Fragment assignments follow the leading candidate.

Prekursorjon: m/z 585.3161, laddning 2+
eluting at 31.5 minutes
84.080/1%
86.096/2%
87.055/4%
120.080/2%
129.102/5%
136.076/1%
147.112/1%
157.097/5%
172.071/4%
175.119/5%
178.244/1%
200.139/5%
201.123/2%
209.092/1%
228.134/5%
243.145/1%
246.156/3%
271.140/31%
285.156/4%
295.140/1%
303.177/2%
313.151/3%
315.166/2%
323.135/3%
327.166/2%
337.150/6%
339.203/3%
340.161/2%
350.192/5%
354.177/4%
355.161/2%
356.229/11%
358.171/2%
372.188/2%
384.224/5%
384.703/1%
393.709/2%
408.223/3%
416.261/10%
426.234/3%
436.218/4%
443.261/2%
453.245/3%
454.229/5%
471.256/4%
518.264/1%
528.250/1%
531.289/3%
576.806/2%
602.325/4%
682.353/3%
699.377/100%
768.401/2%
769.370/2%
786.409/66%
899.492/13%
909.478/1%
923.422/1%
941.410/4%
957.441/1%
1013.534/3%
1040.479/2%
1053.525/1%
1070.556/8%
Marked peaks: Imm-L/I 86.096; Imm-N 87.055; a2 129.102; b2 157.097; internal GN 172.071; y1 175.119; internal NL-CO 200.139; internal LS 201.123; internal NL 228.134; a3 243.145; b3 271.140; internal GNL 285.156; y2 303.177; internal NLS 315.166; y6++ 350.192; a4 356.229; internal GNLS 372.188; b4 384.224; y7-H2O++ 384.703; y7++ 393.709; y3 416.261; a5 443.261; b5-H2O 453.245; b5-NH3 454.229; b5 471.256; y4 531.289; parent-NH3++ 576.806; y5 602.325; y6-NH3 682.353; y6 699.377; y7-H2O 768.401; y7 786.409; y8 899.492; y9 1013.534; y10-NH3 1053.525; y10 1070.556
Call: VGNLSPADLQR
ID confidence: 99%
Elemental formula: C49H84N16O17 | Mass error: -2.0 ppm | Matched intensity: 83% | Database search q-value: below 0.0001 | Precursor neutral mass: 1168.618 Da

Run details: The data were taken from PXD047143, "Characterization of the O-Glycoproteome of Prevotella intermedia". Derived from Prevotella intermedia ATCC 25611 = DSM 20706. Experimental condition: strain: ATCC 25611. Protein digestion was performed with trypsin. The instrument used was Orbitrap Fusion Lumos.